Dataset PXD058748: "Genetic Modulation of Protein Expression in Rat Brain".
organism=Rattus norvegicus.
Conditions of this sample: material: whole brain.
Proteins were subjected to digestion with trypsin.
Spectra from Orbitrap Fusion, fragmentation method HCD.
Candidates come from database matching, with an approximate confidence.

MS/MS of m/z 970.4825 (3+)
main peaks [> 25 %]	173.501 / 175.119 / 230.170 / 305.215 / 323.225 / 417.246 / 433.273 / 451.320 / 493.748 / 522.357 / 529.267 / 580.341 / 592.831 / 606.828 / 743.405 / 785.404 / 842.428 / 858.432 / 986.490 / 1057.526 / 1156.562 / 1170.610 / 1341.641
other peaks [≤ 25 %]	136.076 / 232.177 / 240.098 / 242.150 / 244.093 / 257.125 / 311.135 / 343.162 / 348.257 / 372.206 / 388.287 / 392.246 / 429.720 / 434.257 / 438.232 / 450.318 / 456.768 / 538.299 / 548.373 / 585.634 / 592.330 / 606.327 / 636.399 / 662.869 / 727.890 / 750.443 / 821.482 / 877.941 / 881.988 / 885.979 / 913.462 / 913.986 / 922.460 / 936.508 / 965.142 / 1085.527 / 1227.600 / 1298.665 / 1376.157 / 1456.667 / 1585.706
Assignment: [TMTpro]-QFYDQALQQAVM[Oxidation]DDDANNAK[TMTpro] (confident)
Modified residues: a TMTpro tag on the N-terminus, oxidation on M12 and a TMTpro tag on K20
Molecular formula: C112[13C]14H195N29[15N]4O43S
Monoisotopic mass: 2908.4158 Da
Matched intensity: 33%
Bond coverage: 14 of 19
Peak identities: {"136.076": "Imm-Y", "305.215": "cleaved tag", "433.273": "b1", "451.320": "y1", "522.357": "y2", "580.341": "b2", "636.399": "y3", "743.405": "b3", "750.443": "y4", "821.482": "y5", "858.432": "b4", "936.508": "y6", "986.490": "b5", "1057.526": "b6", "1170.610": "b7", "1298.665": "b8"}